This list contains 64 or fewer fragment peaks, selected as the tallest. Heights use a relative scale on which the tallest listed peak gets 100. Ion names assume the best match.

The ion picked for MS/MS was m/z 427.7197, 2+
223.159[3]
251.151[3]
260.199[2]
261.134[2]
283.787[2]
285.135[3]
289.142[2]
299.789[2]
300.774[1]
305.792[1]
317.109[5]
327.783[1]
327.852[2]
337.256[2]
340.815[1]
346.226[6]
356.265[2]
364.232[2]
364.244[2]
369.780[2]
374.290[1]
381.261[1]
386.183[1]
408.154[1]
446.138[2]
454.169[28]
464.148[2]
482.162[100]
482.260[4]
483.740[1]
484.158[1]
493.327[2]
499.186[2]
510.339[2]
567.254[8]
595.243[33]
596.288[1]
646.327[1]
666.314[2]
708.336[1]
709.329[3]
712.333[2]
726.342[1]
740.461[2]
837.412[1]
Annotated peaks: -
Call: unidentified
Measured neutral mass: 853.425 Da

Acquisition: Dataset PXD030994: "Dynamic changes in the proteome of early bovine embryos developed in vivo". Species: Bos taurus. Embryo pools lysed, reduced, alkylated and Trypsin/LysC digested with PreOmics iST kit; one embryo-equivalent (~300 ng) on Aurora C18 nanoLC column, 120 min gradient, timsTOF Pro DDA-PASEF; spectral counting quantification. Digest: trypsin. Spectra were acquired on timsTOF Pro.